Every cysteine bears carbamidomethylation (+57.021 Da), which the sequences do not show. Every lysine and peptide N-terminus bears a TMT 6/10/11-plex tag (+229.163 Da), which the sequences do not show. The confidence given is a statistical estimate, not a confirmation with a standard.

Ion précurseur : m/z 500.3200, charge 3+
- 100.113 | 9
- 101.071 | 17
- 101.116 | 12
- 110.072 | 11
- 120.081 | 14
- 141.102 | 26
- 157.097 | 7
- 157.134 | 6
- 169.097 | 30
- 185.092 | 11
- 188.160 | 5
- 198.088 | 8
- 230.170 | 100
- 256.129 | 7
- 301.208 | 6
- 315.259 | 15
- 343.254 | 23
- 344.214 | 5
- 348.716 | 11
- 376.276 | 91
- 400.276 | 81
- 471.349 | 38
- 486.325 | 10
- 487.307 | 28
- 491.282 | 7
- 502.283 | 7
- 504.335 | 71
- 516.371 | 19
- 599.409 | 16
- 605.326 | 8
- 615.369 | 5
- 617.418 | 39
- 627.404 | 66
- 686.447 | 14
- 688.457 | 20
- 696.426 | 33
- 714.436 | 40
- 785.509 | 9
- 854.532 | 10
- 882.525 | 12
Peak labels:
  376.276 y1 +K
  504.335 y2 +Q
  617.418 y3 +L
  688.457 y4 +A
  785.509 y5 +P
  343.254 b1 +L
  400.276 b2 +G
  627.404 b4 +VQ
  714.436 b5 +S
  882.525 b7 +PA
  486.325 y2-H2O
  487.307 y2-NH3
  599.409 y3-H2O
  854.532 y6-H2O
  696.426 b5-H2O
  315.259 a1
  471.349 a3
  141.102 int PA-CO
  157.097 int GV
  169.097 int PA
  185.092 int SP
  256.129 int SPA
  101.071 imm. Q
  230.170 intact tag
Proposed sequence: LGVQSPALQK
Chance of being right: 99%
Could also be: none in contention
Mods: only the fixed ones; Elemental formula: C62[13C]8H121N15[15N]2O18; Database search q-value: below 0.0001; Protein match: Ankyrin repeat domain-containing protein 2 (Ankrd2, Q9WV06); Species: Mus musculus; Precursor neutral mass: 1497.938 Da

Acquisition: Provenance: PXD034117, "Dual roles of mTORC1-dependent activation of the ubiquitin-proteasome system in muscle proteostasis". The biological source of the sample is Mus musculus. Conditions of this sample: material: skeletal muscle. Enzyme used for proteolysis: trypsin. Note that the instrument was Q Exactive HF.